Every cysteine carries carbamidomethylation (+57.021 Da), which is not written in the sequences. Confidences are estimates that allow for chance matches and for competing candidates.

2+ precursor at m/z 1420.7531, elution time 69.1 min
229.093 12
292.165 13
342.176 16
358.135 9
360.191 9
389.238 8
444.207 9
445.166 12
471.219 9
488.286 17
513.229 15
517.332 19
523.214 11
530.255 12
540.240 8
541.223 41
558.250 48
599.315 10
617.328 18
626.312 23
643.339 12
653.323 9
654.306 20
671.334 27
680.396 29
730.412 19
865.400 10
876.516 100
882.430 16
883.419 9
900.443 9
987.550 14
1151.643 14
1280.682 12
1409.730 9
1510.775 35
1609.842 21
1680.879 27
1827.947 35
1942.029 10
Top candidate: LSENNIQTIFAVTEEFQPVYKELK
Posterior probability: 0.90
Mods: none; Chemical formula: C130H202N30O41; Monoisotopic mass: 2839.4644 Da; Protein: Integrin beta-1 (ITGB1, P05556); Position in protein: 326-349; Organism: Homo sapiens; Observed mass: 2839.492 Da
Peak annotations:
ion	m/z
int. NN	229.093
int. YK	292.165
int. NNI	342.176
int. ENN	358.135
int. PVY	360.191
y(3)	389.238
b(4)	444.207
int. SENN	445.166
int. ENNI	471.219
int. PVYK	488.286
y(4)	517.332
a(5)	530.255
b(5)-H2O	540.240
b(5)-NH3	541.223
b(5)	558.250
int. PVYKE	617.328
a(6)	643.339
b(6)-H2O	653.323
b(6)-NH3	654.306
b(6)	671.334
y(5)	680.396
int. PVYKEL	730.412
y(7)	876.516
b(8)-H2O	882.430
b(8)-NH3	883.419
b(8)	900.443
y(8)-NH3	987.550
y(9)	1151.643
y(10)	1280.682
y(11)	1409.730
y(12)	1510.775
y(13)	1609.842
y(14)	1680.879
y(15)	1827.947

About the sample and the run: Sample origin: Homo sapiens. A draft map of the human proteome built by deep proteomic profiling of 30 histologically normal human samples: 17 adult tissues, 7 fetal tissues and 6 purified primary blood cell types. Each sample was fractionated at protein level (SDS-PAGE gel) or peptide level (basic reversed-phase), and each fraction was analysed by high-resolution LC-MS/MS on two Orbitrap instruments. Recorded for this sample: clinical group: histologically normal; time: fetal; material: testis; extract: basic reversed-phase peptide fractionation; method: basic reversed-phase fractionation, LTQ Orbitrap Elite; fraction: 21. Enzyme used for proteolysis: trypsin. The fragments were produced by HCD.